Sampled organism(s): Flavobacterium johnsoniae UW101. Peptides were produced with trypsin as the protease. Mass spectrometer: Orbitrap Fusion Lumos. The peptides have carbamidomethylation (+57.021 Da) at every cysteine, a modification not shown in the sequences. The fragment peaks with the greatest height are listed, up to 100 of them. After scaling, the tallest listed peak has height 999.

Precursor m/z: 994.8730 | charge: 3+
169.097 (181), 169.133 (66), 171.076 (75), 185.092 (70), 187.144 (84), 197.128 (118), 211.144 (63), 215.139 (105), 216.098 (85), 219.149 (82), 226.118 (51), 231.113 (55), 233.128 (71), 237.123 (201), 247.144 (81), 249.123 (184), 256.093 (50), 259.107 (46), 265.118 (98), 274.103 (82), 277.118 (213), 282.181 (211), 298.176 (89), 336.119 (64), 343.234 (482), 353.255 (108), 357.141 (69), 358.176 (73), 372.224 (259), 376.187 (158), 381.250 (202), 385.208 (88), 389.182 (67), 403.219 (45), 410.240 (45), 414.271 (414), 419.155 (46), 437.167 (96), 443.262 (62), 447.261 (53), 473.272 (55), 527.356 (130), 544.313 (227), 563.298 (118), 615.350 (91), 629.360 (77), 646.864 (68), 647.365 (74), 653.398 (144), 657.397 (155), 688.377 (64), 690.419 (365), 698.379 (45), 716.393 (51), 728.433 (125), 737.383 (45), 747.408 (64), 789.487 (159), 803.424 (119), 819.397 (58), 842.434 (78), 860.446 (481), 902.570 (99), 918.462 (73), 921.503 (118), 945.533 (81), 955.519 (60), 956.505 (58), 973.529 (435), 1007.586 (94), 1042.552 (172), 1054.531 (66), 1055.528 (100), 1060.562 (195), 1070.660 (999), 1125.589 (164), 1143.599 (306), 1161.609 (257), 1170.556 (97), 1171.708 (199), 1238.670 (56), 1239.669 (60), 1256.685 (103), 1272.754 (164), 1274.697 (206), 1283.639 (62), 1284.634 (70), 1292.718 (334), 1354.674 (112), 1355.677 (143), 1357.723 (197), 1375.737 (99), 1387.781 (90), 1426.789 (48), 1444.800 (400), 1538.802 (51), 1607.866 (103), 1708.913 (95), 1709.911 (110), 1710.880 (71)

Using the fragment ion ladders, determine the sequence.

For precursor m/z 994.8730 and charge 3+: neutral mass 2981.597 Da.

y ions read from the C-terminal end; the starting point is water plus a proton (19.018):
y 343.234: +324.216 = an unresolved gap
y 414.271: +71.037 = A
y 527.356: +113.085 = L/I
y 690.419: +163.063 = Y
y 789.487: +99.068 = V
y 902.570: +113.083 = L/I
y 1070.660: +168.090 = a gap (could be A + P, in either order)
y 1171.708: +101.048 = T
y 1272.754: +101.046 = T
y 1387.781: +115.027 = D
y 1444.800: +57.019 = G
y 1607.866: +163.066 = Y
y 1708.913: +101.047 = T
MH+ - last y ion: 1273.69 = an unresolved gap

Stepping through the b ions from the N-terminus, beginning from a proton (1.007):
b 629.360: +628.353 = an unresolved gap
b 716.393: +87.033 = S
b 803.424: +87.031 = S
b 860.446: +57.022 = G
b 973.529: +113.083 = L/I
b 1060.562: +87.033 = S
b 1161.609: +101.047 = T
b 1274.697: +113.088 = L/I
b 1375.737: +101.040 = T
b 1538.802: +163.065 = Y

Result: <628.353>SSGLSTLTYGDTT<168.090>LVYLA<324.216>, incomplete where a mass is shown. L = Leu or Ile.

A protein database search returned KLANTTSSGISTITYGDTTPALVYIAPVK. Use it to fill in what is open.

Gap 628.353 -> KLANTT (628.354)
Gap 168.090 -> PA (168.090)
Gap 324.216 -> PVK (324.216)
The whole peptide comes to 2981.596 Da, against 2981.597 measured.

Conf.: 0.99
Fragment ions: 343.234: y(3) +PVK | 414.271: y(4) +A | 527.356: y(5) +I | 690.419: y(6) +Y | 789.487: y(7) +V | 902.570: y(8) +L | 1070.660: y(10) +PA | 1171.708: y(11) +T | 1272.754: y(12) +T | 1387.781: y(13) +D | 1444.800: y(14) +G | 1607.866: y(15) +Y | 1708.913: y(16) +T | 629.360: b(6) | 716.393: b(7) +S | 803.424: b(8) +S | 860.446: b(9) +G | 973.529: b(10) +I | 1060.562: b(11) +S | 1161.609: b(12) +T | 1274.697: b(13) +I | 1375.737: b(14) +T | 688.377: b(14)++ | 1538.802: b(15) +Y | 1426.789: y(14)-H2O | 1125.589: y(22)-NH3++ | 410.240: b(4)-NH3 | 698.379: b(7)-H2O | 842.434: b(9)-H2O | 955.519: b(10)-H2O | 956.505: b(10)-NH3 | 1042.552: b(11)-H2O | 1143.599: b(12)-H2O | 1256.685: b(13)-H2O | 1357.723: b(14)-H2O | 945.533: a(10) | 169.097: internal PA | 169.133: internal PV-CO | 187.144: internal TI-CO | 197.128: internal PV | 215.139: internal TI | 216.098: internal NT | 237.123: internal TY-CO | 256.093: internal GDT-H2O | 265.118: internal TY | 274.103: internal GDT | 282.181: internal PAL | 336.119: internal YGD | 381.250: internal PALV | 403.219: internal STIT | 437.167: internal TYGD | 447.261: internal ALVY | 544.313: internal PALVY | 657.397: internal PALVYI | 1709.911: y(16) isotope